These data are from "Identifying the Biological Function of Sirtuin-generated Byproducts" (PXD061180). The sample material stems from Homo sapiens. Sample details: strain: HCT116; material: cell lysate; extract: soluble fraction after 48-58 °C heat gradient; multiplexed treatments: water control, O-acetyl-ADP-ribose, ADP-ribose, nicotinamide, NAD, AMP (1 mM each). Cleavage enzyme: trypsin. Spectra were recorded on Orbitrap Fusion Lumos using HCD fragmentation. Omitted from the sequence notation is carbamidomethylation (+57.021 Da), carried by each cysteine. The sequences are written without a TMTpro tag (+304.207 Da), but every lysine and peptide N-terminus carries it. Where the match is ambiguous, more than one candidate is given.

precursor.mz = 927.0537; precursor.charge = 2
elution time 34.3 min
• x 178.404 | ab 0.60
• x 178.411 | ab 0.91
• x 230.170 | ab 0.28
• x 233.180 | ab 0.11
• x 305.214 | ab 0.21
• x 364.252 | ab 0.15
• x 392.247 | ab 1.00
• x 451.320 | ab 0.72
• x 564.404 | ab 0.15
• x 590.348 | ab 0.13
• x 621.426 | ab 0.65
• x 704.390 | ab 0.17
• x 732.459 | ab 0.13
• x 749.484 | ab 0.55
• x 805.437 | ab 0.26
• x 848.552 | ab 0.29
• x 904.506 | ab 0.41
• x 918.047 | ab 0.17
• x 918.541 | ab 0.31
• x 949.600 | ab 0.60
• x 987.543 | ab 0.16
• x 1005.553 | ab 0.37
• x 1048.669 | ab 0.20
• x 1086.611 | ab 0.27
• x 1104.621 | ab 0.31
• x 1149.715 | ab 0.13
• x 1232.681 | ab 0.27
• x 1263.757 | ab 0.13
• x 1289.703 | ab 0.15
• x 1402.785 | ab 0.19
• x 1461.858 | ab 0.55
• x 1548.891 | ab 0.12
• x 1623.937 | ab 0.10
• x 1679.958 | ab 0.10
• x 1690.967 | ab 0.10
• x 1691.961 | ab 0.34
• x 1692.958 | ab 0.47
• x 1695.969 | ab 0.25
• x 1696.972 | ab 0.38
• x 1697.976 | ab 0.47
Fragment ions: 451.320 [y1+]; 564.404 [y2+]; 621.426 [y3+]; 749.484 [y4+]; 848.552 [y5+]; 949.600 [y6+]; 1048.669 [y7+]; 1149.715 [y8+]; 1263.757 [y9+]; 1461.858 [y11+]; 392.247 [b1+]; 590.348 [b3+]; 704.390 [b4+]; 805.437 [b5+]; 904.506 [b6+]; 1005.553 [b7+]; 1104.621 [b8+]; 1232.681 [b9+]; 1289.703 [b10+]; 1402.785 [b11+]; 732.459 [y4-NH3+]; 987.543 [b7-H2O+]; 1086.611 [b8-H2O+]; 364.252 [a1+]; 918.047 [precursor-H2O++]; 918.541 [precursor-NH3++]; 305.214 [whole tag]
Call: SPTNTVTVQGLK
Est. probability: 0.99
Not ruled out: none in contention
Mods: only the fixed ones
Calculated monoisotopic mass: 1852.0915 Da
Error: +0.7 ppm
Backbone bonds with an ion: 10 of 11
Source protein: Ephrin type-B receptor 2 (EPHB2, P29323)
Precursor neutral mass: 1852.093 Da
Order not fixed by the main ion series: P2-T3